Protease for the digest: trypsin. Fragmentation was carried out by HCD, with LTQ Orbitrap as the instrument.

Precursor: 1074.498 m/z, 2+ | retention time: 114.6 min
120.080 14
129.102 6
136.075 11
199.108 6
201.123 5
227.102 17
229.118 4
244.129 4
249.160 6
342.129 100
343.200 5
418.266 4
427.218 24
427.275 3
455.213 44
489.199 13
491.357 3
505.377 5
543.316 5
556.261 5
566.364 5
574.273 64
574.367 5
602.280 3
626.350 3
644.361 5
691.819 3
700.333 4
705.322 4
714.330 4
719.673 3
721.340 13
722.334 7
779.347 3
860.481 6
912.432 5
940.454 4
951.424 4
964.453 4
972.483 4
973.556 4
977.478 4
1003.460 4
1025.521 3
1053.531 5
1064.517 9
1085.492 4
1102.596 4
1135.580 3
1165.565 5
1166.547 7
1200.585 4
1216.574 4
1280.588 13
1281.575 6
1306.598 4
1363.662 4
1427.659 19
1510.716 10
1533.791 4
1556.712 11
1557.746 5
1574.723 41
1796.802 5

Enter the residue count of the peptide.
18 residues long.

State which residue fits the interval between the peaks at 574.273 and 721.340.
The gap comes to 147.067. The residue that fits is phenylalanine (F), residue mass 147.068.

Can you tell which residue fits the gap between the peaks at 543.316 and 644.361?
The step is 101.045; threonine (T) has residue mass 101.048 and matches it.

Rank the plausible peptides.
DKVSLTC(+57.02)M(+15.99)ITDFFPEDIT (prob. 99%)

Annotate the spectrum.
342.13  internal PED
574.27  y5
455.21  internal PEDI
1574.72  b13
1427.66  b12
227.10  b2-NH3
120.08  imm(F)
721.34  y6
1280.59  b11
489.20  internal FPED
1556.71  b13-H2O
1064.52  b9
556.26  y5-H2O
1165.57  b10
543.32  b5
644.36  b6
343.20  b3
244.13  b2
951.42  b8
705.32  b12-H2O(2+)
714.33  b12(2+)
1363.66  b12-CH4SO
779.35  b13-NH3(2+)
626.35  b6-H2O

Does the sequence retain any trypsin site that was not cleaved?
Total missed: 1 (after K2).

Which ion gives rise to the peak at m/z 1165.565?
What appears at m/z 1165.565 is b10, namely the first 10 residues (DKVSLTCMIT), charge 1+.

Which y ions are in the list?
y5 and y6.

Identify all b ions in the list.
b2, b3, b5, b6, b8, b9, b10, b11, b12 and b13.